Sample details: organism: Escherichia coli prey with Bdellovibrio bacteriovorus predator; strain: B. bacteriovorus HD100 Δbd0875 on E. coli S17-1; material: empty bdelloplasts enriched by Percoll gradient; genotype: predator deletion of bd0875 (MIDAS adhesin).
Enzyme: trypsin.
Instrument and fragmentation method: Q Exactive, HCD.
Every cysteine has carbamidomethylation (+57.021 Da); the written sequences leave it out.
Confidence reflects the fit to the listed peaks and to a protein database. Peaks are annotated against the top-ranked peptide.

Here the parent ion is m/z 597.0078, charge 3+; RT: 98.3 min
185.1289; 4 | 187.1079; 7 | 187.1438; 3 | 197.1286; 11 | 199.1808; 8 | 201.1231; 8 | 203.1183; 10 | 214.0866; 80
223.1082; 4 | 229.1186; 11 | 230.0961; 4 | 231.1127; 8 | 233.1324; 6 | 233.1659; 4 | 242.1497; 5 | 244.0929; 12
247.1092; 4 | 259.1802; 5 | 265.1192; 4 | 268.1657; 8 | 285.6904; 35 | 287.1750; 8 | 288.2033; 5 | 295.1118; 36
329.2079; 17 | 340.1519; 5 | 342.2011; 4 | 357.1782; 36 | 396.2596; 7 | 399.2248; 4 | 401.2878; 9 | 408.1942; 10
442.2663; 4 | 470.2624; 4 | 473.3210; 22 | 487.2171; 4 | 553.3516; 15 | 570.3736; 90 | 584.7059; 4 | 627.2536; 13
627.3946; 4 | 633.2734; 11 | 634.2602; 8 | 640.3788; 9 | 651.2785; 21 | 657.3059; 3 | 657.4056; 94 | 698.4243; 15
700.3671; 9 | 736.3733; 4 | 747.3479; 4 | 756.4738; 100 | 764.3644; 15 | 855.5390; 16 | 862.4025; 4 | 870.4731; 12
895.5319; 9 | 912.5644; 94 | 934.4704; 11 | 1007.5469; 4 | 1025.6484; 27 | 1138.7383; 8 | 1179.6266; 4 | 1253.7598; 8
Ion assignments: {"y4": 473.3210, "y5": 570.3736, "y5^2": 285.6904, "y6": 657.4056, "y6^2": 329.2079, "y7": 756.4738, "y8": 855.5390, "y9": 912.5644, "y10": 1025.6484, "y11": 1138.7383, "y12": 1253.7598, "b2": 295.1118, "b3": 408.1942, "b5": 651.2785, "b6": 764.3644, "b8": 934.4704, "y5-NH3": 553.3516, "y6-NH3": 640.3788, "y9-NH3": 895.5319, "b2-CH4SO": 231.1127, "b5-H2O": 633.2734, "b5-NH3": 634.2602, "b6-CH4SO": 700.3671, "b8-CH4SO": 870.4731, "a6": 736.3733, "int(VS)": 187.1079, "int(DL-CO)": 201.1231, "int(DL)": 229.1186, "int(LQ)": 242.1497, "int(QD)": 244.0929, "int(PGL)": 268.1657, "int(DLL)": 342.2011, "int(LQD)": 357.1782, "int(PGLK)": 396.2596, "int(DLLG)": 399.2248, "int(LQDL)": 470.2624}
ID: FM[+15.9949]LQDLLGVVSPGLKR (prob. 0.99)
Formula: C81H137N21O22S
Monoisotopic mass: 1787.9968 Da
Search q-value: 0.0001